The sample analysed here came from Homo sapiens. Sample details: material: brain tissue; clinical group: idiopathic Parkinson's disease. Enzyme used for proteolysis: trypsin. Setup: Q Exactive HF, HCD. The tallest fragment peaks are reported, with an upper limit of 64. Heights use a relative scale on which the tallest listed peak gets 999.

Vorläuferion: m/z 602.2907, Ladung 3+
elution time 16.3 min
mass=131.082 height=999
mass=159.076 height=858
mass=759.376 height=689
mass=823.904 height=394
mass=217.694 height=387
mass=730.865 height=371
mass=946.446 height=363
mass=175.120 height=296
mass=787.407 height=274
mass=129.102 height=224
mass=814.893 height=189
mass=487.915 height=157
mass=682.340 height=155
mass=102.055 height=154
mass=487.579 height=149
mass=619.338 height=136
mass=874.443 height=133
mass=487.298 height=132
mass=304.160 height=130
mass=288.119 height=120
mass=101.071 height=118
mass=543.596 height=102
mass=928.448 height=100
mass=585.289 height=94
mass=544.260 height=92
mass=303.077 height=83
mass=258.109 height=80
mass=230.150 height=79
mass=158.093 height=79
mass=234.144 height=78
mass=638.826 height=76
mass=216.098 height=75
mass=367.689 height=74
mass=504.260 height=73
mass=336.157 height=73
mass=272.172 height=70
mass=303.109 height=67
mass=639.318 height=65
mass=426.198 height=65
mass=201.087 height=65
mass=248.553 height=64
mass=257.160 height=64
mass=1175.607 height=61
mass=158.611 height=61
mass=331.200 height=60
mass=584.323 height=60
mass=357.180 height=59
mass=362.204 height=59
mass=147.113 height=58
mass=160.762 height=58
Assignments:
Imm-Q: 101.071
Imm-E: 102.055
y1-18: 129.102
a2: 131.082
y1: 147.113
b2: 159.076
internal AE: 201.087
internal QS: 216.098
internal TK: 230.150
y2: 234.144
internal EQ: 258.109
b3: 288.119
internal TTK: 331.200
y3: 362.204
y6^2+: 367.689
y5: 619.338
y11^2+: 638.826
y12^2+: 682.340
y13^2+: 730.865
y14^2+: 759.376
y15-18^2+: 814.893
y15^2+: 823.904
y8-18: 928.448
y8: 946.446
y10: 1175.607
Proposed peptides:
#1 SAEGPSTTKPDDKEQSK - confident
Mods: none | Error: +0.9 ppm | Matched intensity: 66% | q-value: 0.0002 | Source protein: Microtubule-associated protein 6 (MAP6, Q96JE9) | Neutral mass: 1803.850 Da | Order taken from the database: S1-A2, T8-K9, P10-D11, K13-E14